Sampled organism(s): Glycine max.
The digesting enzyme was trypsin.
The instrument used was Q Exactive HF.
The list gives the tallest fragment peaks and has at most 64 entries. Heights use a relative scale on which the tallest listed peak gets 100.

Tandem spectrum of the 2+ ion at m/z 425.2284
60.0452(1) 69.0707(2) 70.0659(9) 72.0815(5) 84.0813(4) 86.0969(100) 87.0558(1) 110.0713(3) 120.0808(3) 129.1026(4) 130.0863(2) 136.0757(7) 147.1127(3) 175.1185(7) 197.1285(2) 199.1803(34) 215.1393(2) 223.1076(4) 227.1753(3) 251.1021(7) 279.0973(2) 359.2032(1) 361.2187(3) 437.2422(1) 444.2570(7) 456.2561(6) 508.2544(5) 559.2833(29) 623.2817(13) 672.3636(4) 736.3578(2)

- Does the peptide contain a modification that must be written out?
  Yes. Present: oxidation on M4.

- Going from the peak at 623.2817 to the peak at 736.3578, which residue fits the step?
  The peaks are 113.0761 apart, matching leucine or isoleucine (L/I) with residue mass 113.0841.

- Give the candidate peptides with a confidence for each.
  LIDM[+15.9949]SVR (0.99)

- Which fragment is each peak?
  175.1185 -> y1; 361.2187 -> y3; 508.2544 -> y4; 623.2817 -> y5; 736.3578 -> y6; 227.1753 -> b2; 444.2570 -> y4-CH4SO; 559.2833 -> y5-CH4SO; 672.3636 -> y6-CH4SO; 199.1803 -> a2; 60.0452 -> imm. S; 72.0815 -> imm. V; 86.0969 -> imm. L/I

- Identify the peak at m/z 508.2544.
  That peak, m/z 508.2544, is y4: the last 4 residues (MSVR), charge 1+.

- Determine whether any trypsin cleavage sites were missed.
  Missed sites: 0.